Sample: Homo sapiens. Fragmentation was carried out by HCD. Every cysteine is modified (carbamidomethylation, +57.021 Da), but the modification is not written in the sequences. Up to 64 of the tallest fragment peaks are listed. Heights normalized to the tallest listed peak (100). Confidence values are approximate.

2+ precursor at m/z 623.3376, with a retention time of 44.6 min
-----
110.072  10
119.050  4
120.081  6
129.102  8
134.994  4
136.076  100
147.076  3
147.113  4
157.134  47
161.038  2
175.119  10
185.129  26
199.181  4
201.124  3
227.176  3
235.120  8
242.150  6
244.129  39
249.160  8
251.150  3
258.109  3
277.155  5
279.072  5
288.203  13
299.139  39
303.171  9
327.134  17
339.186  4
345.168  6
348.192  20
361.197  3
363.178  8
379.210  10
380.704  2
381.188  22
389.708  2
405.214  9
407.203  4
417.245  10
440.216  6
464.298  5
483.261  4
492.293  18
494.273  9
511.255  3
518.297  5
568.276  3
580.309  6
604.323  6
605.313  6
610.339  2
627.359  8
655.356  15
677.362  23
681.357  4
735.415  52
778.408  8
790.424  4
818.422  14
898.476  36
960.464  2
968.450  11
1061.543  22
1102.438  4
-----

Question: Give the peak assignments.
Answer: 136.08 [immonium Y] | 735.42 [y6] | 157.13 [a2] | 299.14 [int(YY-CO)] | 244.13 [y2] | 898.48 [y7] | 185.13 [b2] | 381.19 [y3] | 1061.54 [y8] | 348.19 [b3] | 492.29 [int(LQIH)] | 327.13 [int(YY)] | 110.07 [immonium H] | 379.21 [int(QIH)] | 494.27 [y4] | 405.21 [int(YLQ)] | 363.18 [y3-H2O] | 249.16 [int(LY-CO)] | 235.12 [int(HP)] | 440.22 [int(LYY)] | 242.15 [int(LQ)] | 277.16 [int(LY)] | 518.30 [int(YLQI)] | 483.26 [a4] | 511.26 [b4] | 251.15 [int(IH)] | 568.28 [int(YYLQ)] | 147.08 [y1]

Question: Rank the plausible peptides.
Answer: ALYYLQIHPQ
Estimated probability: 99%

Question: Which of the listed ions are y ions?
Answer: y1, y2, y3, y4, y6, y7 and y8.

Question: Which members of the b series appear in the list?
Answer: b2, b3 and b4.